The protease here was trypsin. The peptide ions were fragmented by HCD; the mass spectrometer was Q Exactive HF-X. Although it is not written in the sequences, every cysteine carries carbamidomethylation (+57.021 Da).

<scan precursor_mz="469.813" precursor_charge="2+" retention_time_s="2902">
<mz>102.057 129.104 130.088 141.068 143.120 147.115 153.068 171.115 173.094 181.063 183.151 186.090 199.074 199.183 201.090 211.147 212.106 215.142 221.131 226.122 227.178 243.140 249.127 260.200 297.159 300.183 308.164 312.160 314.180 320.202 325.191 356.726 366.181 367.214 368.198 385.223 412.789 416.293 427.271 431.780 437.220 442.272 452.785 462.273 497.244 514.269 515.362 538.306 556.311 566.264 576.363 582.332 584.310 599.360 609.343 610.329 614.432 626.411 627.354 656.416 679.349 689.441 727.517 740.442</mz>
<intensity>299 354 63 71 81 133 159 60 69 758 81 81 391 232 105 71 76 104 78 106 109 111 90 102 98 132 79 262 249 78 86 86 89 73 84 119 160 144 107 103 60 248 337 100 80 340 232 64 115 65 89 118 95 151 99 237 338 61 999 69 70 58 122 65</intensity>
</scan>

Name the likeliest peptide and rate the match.
NPLVVGVLK (prob. 99%)

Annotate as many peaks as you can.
[(129.104, "y1-H2O"), (614.432, "y6"), (515.362, "y5"), (412.789, "y8^2"), (416.293, "y4"), (147.115, "y1"), (727.517, "y7"), (260.200, "y2"), (325.191, "b3"), (308.164, "b3-NH3"), (212.106, "b2"), (130.088, "y1-NH3")]

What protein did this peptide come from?
Hypoxanthine phosphoribosyltransferase (hpt, A0A2R8A3C1, Carnobacterium divergens), residues 34 to 42.

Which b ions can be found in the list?
b2 and b3.

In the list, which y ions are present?
y1, y2, y4, y5, y6, y7 and y8.